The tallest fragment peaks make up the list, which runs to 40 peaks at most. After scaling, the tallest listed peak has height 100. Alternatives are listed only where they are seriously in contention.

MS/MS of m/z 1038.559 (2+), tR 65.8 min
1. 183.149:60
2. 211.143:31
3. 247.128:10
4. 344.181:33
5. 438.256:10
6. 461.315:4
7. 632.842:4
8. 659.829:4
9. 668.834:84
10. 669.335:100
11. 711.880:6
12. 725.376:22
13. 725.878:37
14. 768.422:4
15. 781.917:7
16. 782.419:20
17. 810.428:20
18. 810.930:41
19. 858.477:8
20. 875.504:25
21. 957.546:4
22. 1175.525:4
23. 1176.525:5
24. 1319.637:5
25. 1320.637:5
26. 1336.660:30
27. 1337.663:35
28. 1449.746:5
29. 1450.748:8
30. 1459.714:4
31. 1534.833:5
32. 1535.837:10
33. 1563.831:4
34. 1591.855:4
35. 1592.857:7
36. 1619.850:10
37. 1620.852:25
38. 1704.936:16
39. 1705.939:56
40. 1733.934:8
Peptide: [+304.2071]-RLWDVSC[+57.0215]DLLGLPID, secure
PTMs: a TMTpro tag on the N-terminus and carbamidomethylation on C7 | Molecular formula: C87[13C]7H151N21[15N]2O27S | Matched intensity: 60% | Cleavages seen: 8 of 14 | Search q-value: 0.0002 | Protein match: Retinol dehydrogenase 11 (RDH11, Q8TC12) | Organism: Homo sapiens | Measured neutral mass: 2075.103 Da | Residues the ladder does not order: L2-D4, V5-D8, I14-D15
Identified fragments: {"247.13": "y2", "344.18": "y3", "461.32": "b1", "659.83": "b8-H2O++", "668.83": "b8++", "669.34": "b8++ iso1", "725.38": "b9++", "725.88": "b9++ iso1", "781.92": "b10++", "810.43": "b11++", "858.48": "b4-NH3", "875.50": "b4", "957.55": "b5-NH3", "1319.64": "b8-NH3", "1320.64": "b8-NH3 iso1", "1336.66": "b8", "1337.66": "b8 iso1", "1449.75": "b9", "1450.75": "b9 iso1", "1591.86": "a11", "1592.86": "a11 iso1", "1619.85": "b11"}

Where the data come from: In terms of species, the sample is from Homo sapiens. Conditions of this sample: strain: SK-N-BE(2)C; material: cells; medium: DMEM with 10% fetal bovine serum; mixed conditions: Regorafenib vs DMSO vehicle, DHODH shRNA knockdown vs LacZ control; fraction: fraction 7. Proteins were cut into peptides with trypsin. The spectra come from Orbitrap Fusion Lumos, and fragmentation was by HCD.